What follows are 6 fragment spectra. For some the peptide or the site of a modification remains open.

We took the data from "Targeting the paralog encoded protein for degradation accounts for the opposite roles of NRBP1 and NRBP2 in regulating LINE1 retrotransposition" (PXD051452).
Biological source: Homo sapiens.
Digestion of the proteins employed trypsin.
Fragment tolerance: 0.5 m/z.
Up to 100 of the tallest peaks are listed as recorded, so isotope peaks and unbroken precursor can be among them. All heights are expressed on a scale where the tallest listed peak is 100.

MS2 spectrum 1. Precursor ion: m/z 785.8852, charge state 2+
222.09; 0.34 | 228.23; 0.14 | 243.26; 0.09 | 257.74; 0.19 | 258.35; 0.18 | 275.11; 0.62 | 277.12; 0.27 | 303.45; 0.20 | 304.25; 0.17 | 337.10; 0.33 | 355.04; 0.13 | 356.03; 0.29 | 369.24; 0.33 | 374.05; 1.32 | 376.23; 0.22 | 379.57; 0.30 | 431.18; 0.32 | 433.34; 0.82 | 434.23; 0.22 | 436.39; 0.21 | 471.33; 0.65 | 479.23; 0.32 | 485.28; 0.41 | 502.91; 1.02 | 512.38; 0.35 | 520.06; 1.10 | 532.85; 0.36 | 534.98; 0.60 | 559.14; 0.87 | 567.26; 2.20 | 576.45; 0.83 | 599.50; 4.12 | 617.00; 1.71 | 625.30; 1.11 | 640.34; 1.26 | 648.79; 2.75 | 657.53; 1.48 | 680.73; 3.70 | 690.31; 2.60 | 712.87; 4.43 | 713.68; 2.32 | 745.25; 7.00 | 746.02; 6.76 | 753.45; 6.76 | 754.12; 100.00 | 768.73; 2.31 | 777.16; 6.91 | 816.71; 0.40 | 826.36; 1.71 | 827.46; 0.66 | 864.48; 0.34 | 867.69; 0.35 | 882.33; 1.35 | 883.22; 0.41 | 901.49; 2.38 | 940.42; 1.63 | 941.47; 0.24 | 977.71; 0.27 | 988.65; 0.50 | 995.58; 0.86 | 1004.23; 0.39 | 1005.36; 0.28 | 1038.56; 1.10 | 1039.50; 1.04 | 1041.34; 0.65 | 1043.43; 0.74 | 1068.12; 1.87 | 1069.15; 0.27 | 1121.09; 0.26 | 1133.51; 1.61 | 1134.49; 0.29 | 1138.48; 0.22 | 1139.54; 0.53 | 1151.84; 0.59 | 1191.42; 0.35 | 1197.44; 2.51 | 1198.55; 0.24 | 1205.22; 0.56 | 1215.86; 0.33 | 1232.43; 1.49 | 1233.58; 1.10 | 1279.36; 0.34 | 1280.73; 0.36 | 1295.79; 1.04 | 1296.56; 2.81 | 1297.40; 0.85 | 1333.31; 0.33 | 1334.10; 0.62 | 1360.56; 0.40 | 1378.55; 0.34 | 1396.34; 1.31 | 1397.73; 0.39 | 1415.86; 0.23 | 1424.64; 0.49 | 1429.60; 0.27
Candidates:
1. RM(+15.99)EE(+14.02)LHNQEVQK - uncertain, 40%
2. RM(+15.99)E(+14.02)ELHNQEVQK - uncertain, 40%
3. R(+14.02)M(+15.99)EELHNQEVQK - outside chance, 5%
The doubt is over which residue is modified.
Protein's organism: Homo sapiens
Peak labels, assuming the first:
| m/z | ion |
|---|---|
| 745.25 | y6 |
| 1197.44 | b9 |
| 1296.56 | b10 |
| 648.79 | b10++ |
| 712.87 | b11++ |
| 1198.55 | b9 isotope |
| 1297.40 | b10 isotope |

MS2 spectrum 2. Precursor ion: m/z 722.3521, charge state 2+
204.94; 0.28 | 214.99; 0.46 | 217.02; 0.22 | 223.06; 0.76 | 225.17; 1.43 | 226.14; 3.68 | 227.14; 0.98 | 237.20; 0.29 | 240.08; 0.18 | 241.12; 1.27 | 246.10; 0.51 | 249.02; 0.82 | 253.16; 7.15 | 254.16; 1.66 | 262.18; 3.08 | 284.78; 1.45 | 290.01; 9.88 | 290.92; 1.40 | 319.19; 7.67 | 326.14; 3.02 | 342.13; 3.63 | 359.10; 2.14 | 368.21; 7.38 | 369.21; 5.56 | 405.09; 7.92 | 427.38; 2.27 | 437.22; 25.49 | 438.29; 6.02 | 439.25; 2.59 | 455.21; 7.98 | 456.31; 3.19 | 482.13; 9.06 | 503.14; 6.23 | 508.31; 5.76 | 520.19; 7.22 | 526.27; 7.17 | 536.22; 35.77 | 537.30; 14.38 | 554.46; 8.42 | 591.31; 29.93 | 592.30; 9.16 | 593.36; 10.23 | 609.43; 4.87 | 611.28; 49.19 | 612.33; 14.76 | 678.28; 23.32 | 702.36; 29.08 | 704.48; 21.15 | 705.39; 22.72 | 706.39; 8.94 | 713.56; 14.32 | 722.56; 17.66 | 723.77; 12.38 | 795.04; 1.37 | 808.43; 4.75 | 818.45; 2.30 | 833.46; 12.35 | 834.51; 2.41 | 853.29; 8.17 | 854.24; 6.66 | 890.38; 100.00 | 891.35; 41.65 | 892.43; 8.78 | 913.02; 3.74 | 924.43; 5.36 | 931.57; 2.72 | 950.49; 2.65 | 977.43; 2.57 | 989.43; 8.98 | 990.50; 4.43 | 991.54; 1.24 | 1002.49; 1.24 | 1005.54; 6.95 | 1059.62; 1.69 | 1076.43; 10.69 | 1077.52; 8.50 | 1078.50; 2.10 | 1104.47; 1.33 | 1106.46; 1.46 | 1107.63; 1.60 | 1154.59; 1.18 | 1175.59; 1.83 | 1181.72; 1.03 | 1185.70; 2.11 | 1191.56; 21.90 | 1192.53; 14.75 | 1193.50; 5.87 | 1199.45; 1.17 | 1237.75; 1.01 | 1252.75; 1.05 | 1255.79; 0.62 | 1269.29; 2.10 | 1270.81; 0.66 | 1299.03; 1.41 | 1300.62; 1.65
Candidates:
1. (+26.02)-ILDSVGIEADDDR - probable, 90%
Theoretical neutral mass: 1442.6889 Da
Precursor error: +0.5 ppm
Intensity explained: 69%
Protein's organism: Homo sapiens
Peak labels:
| m/z | ion |
|---|---|
| 290.01 | y2 |
| 405.09 | y3 |
| 520.19 | y4 |
| 591.31 | y5 |
| 833.46 | y7 |
| 890.38 | y8 |
| 989.43 | y9 |
| 1076.43 | y10 |
| 1191.56 | y11 |
| 253.16 | b2 |
| 368.21 | b3 |
| 455.21 | b4 |
| 554.46 | b5 |
| 611.28 | b6 |
| 853.29 | b8 |
| 924.43 | b9 |
| 503.14 | y4-NH3 |
| 702.36 | y6-H2O |
| 437.22 | b4-H2O |
| 536.22 | b5-H2O |
| 593.36 | b6-H2O |
| 427.38 | a4 |
| 526.27 | a5 |
| 713.56 | precursor-H2O++ |
| 438.29 | b4-H2O isotope |
| 456.31 | b4 isotope |
| 537.30 | b5-H2O isotope |
| 592.30 | y5 isotope |
| 612.33 | b6 isotope |
| 834.51 | y7 isotope |
| 891.35 | y8 isotope |
| 990.50 | y9 isotope |
| 1077.52 | y10 isotope |
| 1192.53 | y11 isotope |

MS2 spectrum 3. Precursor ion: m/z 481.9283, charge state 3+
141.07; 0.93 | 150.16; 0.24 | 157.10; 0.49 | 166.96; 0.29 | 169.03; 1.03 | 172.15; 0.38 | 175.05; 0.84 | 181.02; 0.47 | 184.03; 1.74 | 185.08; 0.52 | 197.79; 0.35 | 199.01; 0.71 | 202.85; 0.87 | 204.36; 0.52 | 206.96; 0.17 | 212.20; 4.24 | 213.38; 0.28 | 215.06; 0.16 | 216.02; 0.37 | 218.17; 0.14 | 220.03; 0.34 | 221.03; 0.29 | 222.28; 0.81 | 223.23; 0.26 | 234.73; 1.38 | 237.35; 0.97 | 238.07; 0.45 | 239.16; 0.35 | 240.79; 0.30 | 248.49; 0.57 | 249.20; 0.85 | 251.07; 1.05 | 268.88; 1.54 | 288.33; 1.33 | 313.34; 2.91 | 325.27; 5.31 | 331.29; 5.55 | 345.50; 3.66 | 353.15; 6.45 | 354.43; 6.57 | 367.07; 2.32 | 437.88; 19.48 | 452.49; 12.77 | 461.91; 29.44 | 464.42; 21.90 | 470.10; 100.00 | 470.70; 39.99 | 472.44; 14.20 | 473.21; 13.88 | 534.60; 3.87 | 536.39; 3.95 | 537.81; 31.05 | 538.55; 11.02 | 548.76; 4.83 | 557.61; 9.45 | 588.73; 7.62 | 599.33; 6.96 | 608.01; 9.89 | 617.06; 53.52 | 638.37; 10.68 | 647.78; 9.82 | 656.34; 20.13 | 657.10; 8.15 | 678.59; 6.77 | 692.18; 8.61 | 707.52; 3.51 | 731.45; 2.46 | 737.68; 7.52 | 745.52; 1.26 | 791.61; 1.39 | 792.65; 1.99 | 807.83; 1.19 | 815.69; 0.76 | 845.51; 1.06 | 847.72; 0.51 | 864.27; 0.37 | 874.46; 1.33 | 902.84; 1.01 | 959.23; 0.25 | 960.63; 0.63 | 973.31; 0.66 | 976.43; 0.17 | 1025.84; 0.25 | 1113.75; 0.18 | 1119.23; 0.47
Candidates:
1. (+26.02)-ANGTTVHVGIHPSK - favoured, 75%
Peak labels:
| m/z | ion |
|---|---|
| 331.29 | y3 |
| 638.37 | y6 |
| 737.68 | y7 |
| 437.88 | y8++ |
| 325.27 | y9+++ |
| 537.81 | y10++ |
| 588.73 | y11++ |
| 617.06 | y12++ |
| 212.20 | b2 |
| 707.52 | b7 |
| 354.43 | b7++ |
| 557.61 | b11++ |
| 313.34 | y3-H2O |
| 608.01 | y12-H2O++ |

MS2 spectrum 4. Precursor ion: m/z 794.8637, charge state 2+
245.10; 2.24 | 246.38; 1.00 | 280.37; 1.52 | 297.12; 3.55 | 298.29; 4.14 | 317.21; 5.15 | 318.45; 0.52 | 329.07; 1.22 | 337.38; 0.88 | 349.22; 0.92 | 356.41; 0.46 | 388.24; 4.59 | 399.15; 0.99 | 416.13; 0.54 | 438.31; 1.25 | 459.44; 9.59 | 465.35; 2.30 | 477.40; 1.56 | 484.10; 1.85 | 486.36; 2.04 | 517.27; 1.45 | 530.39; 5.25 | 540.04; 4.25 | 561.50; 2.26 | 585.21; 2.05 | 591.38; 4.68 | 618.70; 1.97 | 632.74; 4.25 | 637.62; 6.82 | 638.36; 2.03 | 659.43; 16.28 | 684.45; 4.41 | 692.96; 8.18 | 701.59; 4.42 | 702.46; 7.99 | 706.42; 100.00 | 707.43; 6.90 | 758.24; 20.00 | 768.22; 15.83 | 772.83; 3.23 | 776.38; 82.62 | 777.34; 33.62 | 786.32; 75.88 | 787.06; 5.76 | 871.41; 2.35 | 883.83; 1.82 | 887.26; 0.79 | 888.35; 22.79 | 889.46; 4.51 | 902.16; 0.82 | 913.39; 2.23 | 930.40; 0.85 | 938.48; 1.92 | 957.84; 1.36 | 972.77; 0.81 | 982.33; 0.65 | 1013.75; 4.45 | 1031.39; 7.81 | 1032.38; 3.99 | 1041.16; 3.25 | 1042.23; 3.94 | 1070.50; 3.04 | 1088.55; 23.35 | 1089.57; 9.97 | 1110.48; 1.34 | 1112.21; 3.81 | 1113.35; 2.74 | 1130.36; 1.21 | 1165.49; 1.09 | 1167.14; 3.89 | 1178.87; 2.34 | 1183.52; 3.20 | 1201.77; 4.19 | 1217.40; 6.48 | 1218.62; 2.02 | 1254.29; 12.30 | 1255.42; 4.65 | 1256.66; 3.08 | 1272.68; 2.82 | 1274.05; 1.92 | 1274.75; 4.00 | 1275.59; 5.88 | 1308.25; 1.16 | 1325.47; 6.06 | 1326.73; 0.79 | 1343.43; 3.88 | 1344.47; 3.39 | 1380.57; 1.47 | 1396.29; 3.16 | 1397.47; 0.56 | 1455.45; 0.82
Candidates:
1. EGQGEGE(+14.02)TQEAAAAAR - probable, 90%
Theoretical neutral mass: 1587.7125 Da
Precursor error: +0.2 ppm
Intensity explained: 25%
Protein's organism: Homo sapiens
Peak labels:
| m/z | ion |
|---|---|
| 317.21 | y3 |
| 388.24 | y4 |
| 459.44 | y5 |
| 530.39 | y6 |
| 659.43 | y7 |
| 888.35 | y9 |
| 1088.55 | y11 |
| 1274.75 | y13 |
| 1272.68 | b13 |
| 1343.43 | b14 |
| 871.41 | y9-NH3 |
| 1070.50 | y11-H2O |
| 692.96 | y14-H2O++ |
| 297.12 | b3-H2O |
| 298.29 | b3-NH3 |
| 684.45 | b7-NH3 |
| 913.39 | b9-NH3 |
| 1183.52 | b12-H2O |
| 1254.29 | b13-H2O |
| 1325.47 | b14-H2O |
| 889.46 | y9 isotope |
| 1089.57 | y11 isotope |
| 1344.47 | b14 isotope |

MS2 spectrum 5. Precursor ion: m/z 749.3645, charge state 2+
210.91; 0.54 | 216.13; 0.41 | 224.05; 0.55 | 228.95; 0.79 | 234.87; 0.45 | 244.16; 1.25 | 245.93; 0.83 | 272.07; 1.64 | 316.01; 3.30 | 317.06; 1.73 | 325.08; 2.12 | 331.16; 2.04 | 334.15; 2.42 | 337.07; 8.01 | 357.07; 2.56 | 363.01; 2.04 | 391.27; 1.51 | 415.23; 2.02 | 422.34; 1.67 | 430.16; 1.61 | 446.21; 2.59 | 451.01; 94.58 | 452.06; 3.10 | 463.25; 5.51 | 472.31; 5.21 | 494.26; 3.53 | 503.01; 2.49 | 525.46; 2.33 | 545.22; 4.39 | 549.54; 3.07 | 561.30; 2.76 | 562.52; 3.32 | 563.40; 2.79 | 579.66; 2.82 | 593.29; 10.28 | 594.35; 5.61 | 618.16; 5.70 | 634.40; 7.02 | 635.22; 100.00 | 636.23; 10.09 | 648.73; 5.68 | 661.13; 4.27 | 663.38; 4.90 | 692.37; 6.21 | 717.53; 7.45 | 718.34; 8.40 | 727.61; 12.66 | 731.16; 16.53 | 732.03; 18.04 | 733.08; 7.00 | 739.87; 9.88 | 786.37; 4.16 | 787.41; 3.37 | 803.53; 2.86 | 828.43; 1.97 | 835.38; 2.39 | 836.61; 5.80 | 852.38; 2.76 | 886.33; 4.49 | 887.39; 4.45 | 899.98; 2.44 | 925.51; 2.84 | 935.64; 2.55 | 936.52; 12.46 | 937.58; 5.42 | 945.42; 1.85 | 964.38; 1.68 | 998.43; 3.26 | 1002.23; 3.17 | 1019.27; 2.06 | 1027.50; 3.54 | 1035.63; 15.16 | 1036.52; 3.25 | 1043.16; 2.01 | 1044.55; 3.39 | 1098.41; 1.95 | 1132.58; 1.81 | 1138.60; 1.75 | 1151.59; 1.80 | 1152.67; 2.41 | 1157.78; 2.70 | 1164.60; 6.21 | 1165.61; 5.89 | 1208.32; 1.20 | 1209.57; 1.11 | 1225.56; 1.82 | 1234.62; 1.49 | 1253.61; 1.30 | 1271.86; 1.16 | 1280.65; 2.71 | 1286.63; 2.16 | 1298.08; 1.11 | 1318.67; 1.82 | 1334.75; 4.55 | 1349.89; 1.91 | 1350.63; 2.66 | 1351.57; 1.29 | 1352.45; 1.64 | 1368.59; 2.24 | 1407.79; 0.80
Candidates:
1. (+42.01)-YQEVTNNLEFAK - outside chance, 35%
Peak labels:
| m/z | ion |
|---|---|
| 494.26 | y4 |
| 835.38 | y7 |
| 936.52 | y8 |
| 1035.63 | y9 |
| 1164.60 | y10 |
| 334.15 | b2 |
| 463.25 | b3 |
| 663.38 | b5 |
| 1280.65 | b10 |
| 446.21 | b3-NH3 |
| 545.22 | b4-NH3 |
| 1334.75 | b11-NH3 |
| 635.22 | a5 |
| 937.58 | y8 isotope |
| 1036.52 | y9 isotope |

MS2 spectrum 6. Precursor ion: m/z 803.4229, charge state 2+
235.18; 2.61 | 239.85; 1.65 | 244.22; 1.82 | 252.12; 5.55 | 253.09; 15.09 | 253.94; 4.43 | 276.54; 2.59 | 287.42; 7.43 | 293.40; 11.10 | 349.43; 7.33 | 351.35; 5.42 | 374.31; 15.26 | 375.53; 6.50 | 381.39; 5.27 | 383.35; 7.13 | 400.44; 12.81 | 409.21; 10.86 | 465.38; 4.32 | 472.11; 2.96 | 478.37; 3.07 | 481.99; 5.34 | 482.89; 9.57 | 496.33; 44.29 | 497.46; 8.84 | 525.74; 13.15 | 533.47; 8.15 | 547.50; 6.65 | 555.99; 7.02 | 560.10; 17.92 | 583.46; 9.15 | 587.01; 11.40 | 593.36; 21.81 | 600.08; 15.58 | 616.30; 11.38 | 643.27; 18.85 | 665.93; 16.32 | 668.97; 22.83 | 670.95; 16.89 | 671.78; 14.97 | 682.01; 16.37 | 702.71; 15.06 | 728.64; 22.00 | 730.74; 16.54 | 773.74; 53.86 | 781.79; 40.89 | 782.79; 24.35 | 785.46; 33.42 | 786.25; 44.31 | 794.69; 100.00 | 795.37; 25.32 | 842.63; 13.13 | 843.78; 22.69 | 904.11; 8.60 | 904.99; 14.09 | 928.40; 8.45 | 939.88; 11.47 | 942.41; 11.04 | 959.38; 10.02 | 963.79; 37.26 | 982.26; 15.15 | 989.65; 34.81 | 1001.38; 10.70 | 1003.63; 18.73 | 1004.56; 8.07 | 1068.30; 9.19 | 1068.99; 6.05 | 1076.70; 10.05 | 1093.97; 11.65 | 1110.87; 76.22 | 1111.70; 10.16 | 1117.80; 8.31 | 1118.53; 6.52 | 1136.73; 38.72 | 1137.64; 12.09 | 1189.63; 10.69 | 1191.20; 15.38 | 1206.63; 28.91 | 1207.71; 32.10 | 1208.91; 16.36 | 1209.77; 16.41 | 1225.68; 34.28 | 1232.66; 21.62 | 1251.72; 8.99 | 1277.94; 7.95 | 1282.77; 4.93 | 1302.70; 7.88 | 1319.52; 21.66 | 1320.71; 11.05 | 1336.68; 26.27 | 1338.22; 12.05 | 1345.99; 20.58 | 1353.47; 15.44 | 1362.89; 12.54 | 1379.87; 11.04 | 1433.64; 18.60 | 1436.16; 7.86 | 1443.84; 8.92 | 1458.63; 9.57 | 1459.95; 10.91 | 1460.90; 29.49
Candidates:
1. (+26.02)-LLQDFFNGRDLNK - probable, 85%
Theoretical neutral mass: 1604.8311 Da
Precursor error: +0.1 ppm
Intensity explained: 28%
Protein's organism: Homo sapiens
Peak labels:
| m/z | ion |
|---|---|
| 374.31 | y3 |
| 702.71 | y6 |
| 963.79 | y8 |
| 1110.87 | y9 |
| 555.99 | y9++ |
| 1225.68 | y10 |
| 253.09 | b2 |
| 381.39 | b3 |
| 496.33 | b4 |
| 643.27 | b5 |
| 1117.80 | b9 |
| 1232.66 | b10 |
| 1459.95 | b12 |
| 244.22 | y2-NH3 |
| 1336.68 | y11-NH3 |
| 235.18 | b2-H2O |
| 478.37 | b4-H2O |
| 794.69 | precursor-H2O++ |
| 497.46 | b4 isotope |
| 1111.70 | y9 isotope |